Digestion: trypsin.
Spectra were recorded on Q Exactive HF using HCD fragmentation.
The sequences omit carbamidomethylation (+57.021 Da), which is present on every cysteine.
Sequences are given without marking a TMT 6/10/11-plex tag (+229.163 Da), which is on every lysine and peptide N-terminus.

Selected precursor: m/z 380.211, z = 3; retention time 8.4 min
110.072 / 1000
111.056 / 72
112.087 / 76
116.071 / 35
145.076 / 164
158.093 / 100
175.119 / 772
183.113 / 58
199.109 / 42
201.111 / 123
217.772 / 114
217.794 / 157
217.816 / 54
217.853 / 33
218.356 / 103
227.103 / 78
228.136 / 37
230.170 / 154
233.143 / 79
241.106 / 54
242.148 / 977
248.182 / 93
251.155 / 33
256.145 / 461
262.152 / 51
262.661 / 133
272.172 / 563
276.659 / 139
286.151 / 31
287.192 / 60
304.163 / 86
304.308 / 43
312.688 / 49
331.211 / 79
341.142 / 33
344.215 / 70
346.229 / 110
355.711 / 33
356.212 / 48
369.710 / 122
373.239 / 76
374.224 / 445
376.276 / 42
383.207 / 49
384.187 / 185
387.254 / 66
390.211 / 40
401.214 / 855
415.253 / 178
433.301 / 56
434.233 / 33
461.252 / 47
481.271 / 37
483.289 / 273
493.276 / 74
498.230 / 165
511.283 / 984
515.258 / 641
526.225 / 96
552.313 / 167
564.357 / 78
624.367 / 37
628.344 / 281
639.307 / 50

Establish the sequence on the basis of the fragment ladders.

The precursor at m/z 380.211 with charge 3+ has a neutral mass of 1137.611 Da.

y ladder, starting at 19.018 for water plus a proton, read from the C-terminus:
y1 175.119: +156.101 = R
y2 304.163: +129.044 = E
y3 401.214: +97.051 = P
y4 515.258: +114.044 = N
y5 628.344: +113.086 = L/I
The whole peptide (MH+) lies 510.27 above the last y ion, matching a gap, not read here

Start at 1.007 (a proton) and follow the b series from the N-terminus:
b1 287.192: +286.185 = G with the terminal +229.16
b2 374.224: +87.032 = S
b3 511.283: +137.059 = H
b4 624.367: +113.084 = L/I

Sequence matched: GSHLNPER (theoretical mass 1137.609 Da). These steps cannot tell L from I.

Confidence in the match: firm
Marked peaks: 175.119 -> y1, 304.163 -> y2, 401.214 -> y3, 201.111 -> y3++, 515.258 -> y4, 628.344 -> y5, 383.207 -> y6++, 287.192 -> b1, 374.224 -> b2, 511.283 -> b3, 256.145 -> b3++, 624.367 -> b4, 312.688 -> b4++, 369.710 -> b5++, 158.093 -> y1-NH3, 286.151 -> y2-H2O, 384.187 -> y3-NH3, 498.230 -> y4-NH3, 356.212 -> b2-H2O, 493.276 -> b3-H2O, 346.229 -> a2, 483.289 -> a3, 199.109 -> internal PE-CO, 227.103 -> internal PE, 228.136 -> internal LN, 110.072 -> H immonium, 112.087 -> R-NH3 immonium, 230.170 -> whole tag